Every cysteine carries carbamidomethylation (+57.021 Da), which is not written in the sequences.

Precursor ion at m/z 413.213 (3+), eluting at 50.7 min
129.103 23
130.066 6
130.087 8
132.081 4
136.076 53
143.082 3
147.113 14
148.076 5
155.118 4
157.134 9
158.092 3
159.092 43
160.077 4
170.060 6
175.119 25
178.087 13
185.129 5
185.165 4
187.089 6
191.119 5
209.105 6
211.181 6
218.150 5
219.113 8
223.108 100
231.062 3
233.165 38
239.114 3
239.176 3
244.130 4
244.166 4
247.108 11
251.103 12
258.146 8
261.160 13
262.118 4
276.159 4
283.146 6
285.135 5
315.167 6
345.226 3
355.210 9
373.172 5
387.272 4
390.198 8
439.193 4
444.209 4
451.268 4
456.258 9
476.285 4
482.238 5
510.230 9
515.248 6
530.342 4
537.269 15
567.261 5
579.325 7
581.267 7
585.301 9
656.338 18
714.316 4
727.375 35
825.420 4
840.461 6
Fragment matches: 147.11 [y1]; 218.15 [y2]; 355.21 [y3]; 456.26 [y4]; 585.30 [y5]; 656.34 [y6]; 727.38 [y7]; 840.46 [y8]; 251.10 [b2]; 129.10 [y1-H2O]; 130.09 [y1-NH3]; 223.11 [a2]; 143.08 [int(AA)]; 157.13 [int(LA-CO)]; 185.13 [int(LA)]; 209.11 [int(HA)]; 233.17 [int(FL-CO)]; 239.11 [int(TH)]; 261.16 [int(FL)]; 373.17 [int(AAET)]; 439.19 [int(AETH)]; 136.08 [imm(Y)]
Candidate peptides:
1. SYFLAAETHAK - 0.99
Modifications: none; Chemical formula: C57H84N14O17; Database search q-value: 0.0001; Protein's organism: Bombyx mori; Neutral mass: 1236.617 Da

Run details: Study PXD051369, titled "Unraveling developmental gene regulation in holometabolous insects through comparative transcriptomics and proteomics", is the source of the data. Derived from Bombyx mori. Experimental condition: material: whole animal; time: pupa, day 3 post-pupation; stage: pupa. The protein sample was treated with trypsin for digestion. Instrument: Orbitrap Exploris 480 (fragmentation by HCD).